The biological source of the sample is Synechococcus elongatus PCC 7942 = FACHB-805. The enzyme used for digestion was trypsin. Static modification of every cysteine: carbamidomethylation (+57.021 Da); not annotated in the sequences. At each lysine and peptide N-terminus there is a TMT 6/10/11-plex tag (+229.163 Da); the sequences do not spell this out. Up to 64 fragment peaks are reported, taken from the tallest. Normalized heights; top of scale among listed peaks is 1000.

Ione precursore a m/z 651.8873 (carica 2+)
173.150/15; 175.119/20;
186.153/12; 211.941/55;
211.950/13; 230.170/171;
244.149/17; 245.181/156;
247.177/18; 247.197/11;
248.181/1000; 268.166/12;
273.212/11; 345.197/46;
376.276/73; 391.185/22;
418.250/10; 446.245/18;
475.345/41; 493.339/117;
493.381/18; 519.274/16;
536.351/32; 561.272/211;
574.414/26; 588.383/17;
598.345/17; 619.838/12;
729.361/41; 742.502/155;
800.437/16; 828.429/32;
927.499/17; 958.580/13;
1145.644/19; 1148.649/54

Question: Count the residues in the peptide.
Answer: Its length is 8 residues.

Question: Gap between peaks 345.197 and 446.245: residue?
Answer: Delta = 101.048; match: threonine (T) (residue mass 101.048).

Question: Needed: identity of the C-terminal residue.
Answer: Lysine (K).

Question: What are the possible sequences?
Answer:
1. DTDPAVVK, probability 0.99

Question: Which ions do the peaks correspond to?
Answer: 376.276 -> y1 +K; 475.345 -> y2 +V; 574.414 -> y3 +V; 742.502 -> y5 +PA; 958.580 -> y7 +TD; 345.197 -> b1 +D; 446.245 -> b2 +T; 561.272 -> b3 +D; 729.361 -> b5 +PA; 828.429 -> b6 +V; 927.499 -> b7 +V; 418.250 -> a2; 800.437 -> a6; 268.166 -> internal PAV; 230.170 -> whole tag

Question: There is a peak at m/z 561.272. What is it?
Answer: The peak at m/z 561.272 is the ion b3, which here means the first 3 residues (DTD), charge 1+.

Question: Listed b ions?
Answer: b1, b2, b3, b5, b6 and b7.

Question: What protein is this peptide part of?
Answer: Uncharacterized protein mut3D (mut3D, O05160), residues 279 to 286; number of other genes with the same peptide: 1.